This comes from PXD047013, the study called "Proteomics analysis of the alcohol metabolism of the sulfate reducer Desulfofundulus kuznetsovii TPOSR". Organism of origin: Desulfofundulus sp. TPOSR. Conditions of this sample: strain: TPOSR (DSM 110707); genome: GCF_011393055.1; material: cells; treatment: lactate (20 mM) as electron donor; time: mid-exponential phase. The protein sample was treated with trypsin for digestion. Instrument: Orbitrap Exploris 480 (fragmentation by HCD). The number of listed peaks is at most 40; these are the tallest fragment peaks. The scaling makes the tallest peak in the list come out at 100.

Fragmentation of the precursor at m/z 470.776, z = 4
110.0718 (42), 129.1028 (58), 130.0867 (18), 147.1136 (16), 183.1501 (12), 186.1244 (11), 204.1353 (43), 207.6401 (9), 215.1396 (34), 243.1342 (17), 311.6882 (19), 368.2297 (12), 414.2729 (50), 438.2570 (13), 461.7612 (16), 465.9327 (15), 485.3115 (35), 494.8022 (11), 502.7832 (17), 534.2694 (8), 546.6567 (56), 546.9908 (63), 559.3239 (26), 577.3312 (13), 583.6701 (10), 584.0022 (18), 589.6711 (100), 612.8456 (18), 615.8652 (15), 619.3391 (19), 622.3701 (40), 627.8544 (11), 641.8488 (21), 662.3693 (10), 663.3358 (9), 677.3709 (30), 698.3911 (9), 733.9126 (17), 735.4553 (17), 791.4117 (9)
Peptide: IEYRVDKAGIIHAPIGK, probability 0.99
Modifications: none
Calculated monoisotopic mass: 1879.0680 Da
Matched intensity: 71%
Backbone bonds with an ion: 8 of 16
Peaks accounted for: 110.0718: H immonium, 129.1028: y1-18, 130.0867: y1-17, 147.1136: y1, 186.1244: y2-18, 204.1353: y2, 207.6401: y4(2+), 215.1396: a2, 243.1342: b2, 311.6882: y6(2+), 368.2297: y7(2+), 414.2729: y4, 465.9327: b12(3+), 485.3115: y5, 534.2694: internal-YRVD, 546.6567: y15(3+), 546.9908: y15(3+) M+1, 589.6711: y16(3+), 622.3701: y6, 698.3911: b12(2+), 733.9126: b13(2+), 735.4553: y7